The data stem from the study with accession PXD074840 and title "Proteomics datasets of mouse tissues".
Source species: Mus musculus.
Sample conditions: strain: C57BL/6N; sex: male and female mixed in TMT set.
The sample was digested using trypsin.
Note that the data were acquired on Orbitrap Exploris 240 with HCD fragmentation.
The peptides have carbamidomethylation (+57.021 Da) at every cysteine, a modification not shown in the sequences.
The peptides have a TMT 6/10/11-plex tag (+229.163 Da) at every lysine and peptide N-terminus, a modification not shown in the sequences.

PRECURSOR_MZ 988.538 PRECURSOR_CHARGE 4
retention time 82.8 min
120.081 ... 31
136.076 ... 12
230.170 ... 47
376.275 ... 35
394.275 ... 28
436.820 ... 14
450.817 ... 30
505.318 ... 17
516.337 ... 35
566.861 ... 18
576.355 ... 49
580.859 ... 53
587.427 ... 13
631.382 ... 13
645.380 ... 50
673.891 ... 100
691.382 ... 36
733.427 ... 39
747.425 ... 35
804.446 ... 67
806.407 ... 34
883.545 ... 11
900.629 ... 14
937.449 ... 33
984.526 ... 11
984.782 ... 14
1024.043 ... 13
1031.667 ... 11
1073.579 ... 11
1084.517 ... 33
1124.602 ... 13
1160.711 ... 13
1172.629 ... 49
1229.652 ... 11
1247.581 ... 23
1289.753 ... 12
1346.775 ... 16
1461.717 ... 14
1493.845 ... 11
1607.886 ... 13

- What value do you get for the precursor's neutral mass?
  Neutral mass = 4 × (m/z − 1.00728) = 3950.123 Da.

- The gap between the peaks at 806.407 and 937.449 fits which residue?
  Taking the difference yields 131.042, in agreement with methionine (M), residue mass 131.040.

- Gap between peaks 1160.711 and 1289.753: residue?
  For a gap of 129.042, the match is glutamate (E), with residue mass 129.043.

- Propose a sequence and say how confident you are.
  KVTLMEEGFNPTVIKDTLYFMDDAEK (very strong)

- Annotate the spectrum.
  120.081 imm(F), 136.076 imm(Y), 230.170 cleaved tag, 376.275 y1, 394.275 b3^2, 450.817 b4^2, 505.318 y2, 516.337 b5^2, 576.355 y3, 580.859 b6^2, 587.427 b1, 645.380 b7^2, 673.891 b8^2, 691.382 y4, 747.425 b9^2, 804.446 b10^2, 806.407 y5, 883.545 int PTVIKD, 900.629 b4, 937.449 y6, 1024.043 y13^2, 1031.667 b5, 1073.579 y14^2, 1084.517 y7, 1160.711 b6, 1172.629 y16^2, 1229.652 y17^2, 1247.581 y8, 1289.753 b7, 1346.775 b8, 1461.717 y10, 1493.845 b9, 1607.886 b10